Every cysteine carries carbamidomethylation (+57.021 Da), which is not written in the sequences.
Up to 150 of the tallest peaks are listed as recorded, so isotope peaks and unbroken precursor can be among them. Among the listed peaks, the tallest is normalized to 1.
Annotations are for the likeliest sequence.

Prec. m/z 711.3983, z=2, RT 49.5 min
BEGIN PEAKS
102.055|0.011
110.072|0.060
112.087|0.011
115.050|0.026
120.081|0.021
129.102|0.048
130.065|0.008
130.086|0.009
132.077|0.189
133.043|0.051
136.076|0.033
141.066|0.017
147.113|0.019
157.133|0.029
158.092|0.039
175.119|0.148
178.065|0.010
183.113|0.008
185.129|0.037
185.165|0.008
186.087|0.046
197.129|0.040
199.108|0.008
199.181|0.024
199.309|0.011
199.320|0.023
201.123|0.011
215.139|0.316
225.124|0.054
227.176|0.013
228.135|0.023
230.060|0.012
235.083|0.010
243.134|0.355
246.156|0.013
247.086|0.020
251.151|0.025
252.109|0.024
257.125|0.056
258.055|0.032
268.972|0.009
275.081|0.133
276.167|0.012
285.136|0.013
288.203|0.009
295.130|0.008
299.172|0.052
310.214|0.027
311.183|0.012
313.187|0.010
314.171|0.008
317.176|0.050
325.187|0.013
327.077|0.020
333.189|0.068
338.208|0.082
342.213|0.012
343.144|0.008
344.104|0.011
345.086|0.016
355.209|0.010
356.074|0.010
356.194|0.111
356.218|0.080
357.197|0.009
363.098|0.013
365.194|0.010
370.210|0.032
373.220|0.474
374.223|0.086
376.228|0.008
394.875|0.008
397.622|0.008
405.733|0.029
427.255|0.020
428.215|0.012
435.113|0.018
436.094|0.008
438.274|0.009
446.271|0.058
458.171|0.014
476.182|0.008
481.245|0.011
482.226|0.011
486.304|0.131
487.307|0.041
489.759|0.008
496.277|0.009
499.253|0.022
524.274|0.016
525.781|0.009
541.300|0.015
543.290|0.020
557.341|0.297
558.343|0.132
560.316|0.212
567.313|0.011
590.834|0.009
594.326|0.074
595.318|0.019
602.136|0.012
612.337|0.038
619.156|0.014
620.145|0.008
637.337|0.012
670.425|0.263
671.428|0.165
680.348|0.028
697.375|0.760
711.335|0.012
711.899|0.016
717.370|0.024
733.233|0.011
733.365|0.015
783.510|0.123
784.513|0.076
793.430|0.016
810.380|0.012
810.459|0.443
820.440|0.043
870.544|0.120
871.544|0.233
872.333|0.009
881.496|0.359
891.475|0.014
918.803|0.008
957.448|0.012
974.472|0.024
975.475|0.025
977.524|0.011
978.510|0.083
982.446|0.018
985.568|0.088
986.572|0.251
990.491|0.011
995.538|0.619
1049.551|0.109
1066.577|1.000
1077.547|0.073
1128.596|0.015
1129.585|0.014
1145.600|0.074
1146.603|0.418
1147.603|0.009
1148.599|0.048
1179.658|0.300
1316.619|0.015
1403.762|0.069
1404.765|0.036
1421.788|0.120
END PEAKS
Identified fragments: 175.119 (y1 +R), 246.156 (y2 +A), 333.189 (y3 +S), 446.271 (y4 +L), 560.316 (y5 +N), 697.375 (y6 +H), 810.459 (y7 +I), 405.733 (y7++), 881.496 (y8 +A), 995.538 (y9 +N), 1066.577 (y10 +A), 1179.658 (y11 +I), 243.134 (b2 +EL), 356.218 (b3 +I), 427.255 (b4 +A), 541.300 (b5 +N), 612.337 (b6 +A), 158.092 (y1-NH3), 543.290 (y5-NH3), 680.348 (y6-NH3), 793.430 (y7-NH3), 977.524 (y9-H2O), 978.510 (y9-NH3), 489.759 (y9-NH3++), 1049.551 (y10-NH3), 225.124 (b2-H2O), 338.208 (b3-H2O), 524.274 (b5-NH3), 594.326 (b6-H2O), 102.055 (a1), 215.139 (a2), 1421.788 (p), 157.133 (internal-IA-CO), 183.113 (internal-LS-H2O), 185.129 (internal-IA), 186.087 (internal-AN), 199.181 (internal-LI-CO), 201.123 (internal-LS), 227.176 (internal-LI), 228.135 (internal-NL), 251.151 (internal-IH), 252.109 (internal-HN), 257.125 (internal-ANA), 299.172 (internal-IAN), 365.194 (internal-IHN), 370.210 (internal-IANA), 110.072 (imm H), 112.087 (imm R-NH3)
Best match: ELIANAIHNLSAR
P(correct): 0.99
Chemical formula: C61H104N20O19
Calculated mass: 1420.7787 Da
Error: +2.4 ppm
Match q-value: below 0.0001

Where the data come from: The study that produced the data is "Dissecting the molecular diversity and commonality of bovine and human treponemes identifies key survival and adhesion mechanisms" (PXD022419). The peptides come from proteins digested with trypsin. Data acquired on Q Exactive.